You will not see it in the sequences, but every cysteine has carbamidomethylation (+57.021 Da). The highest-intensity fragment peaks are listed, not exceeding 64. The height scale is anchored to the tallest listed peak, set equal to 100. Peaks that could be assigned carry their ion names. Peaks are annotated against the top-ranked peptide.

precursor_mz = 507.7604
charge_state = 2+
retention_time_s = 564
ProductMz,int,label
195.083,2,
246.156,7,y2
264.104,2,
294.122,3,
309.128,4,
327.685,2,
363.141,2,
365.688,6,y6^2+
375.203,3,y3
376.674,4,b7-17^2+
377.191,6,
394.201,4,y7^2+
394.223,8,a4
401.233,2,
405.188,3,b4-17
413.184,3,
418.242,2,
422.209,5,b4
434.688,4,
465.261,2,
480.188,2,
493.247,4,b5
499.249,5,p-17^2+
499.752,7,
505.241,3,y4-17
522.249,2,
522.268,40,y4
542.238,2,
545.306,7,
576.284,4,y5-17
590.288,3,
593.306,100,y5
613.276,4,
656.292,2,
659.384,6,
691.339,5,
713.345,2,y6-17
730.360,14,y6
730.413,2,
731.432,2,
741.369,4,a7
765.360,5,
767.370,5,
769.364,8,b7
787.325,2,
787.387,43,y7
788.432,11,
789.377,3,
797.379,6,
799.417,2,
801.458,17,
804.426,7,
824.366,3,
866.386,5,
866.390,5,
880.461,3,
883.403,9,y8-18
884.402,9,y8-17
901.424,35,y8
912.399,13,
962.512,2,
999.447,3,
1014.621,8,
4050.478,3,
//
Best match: LNGHAFEAR - 99%
Molecular formula: C44H67N15O13; Monoisotopic mass: 1013.5043 Da; Precursor error: +1.9 ppm; Explained intensity: 64%; Backbone bonds with an ion: 7 of 8; Order not fixed by the main ion series: A8-R9

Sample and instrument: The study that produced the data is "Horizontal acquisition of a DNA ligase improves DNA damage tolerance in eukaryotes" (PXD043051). In terms of species, the sample is from Adineta vaga. Protein digestion was performed with trypsin. Acquired on timsTOF Pro.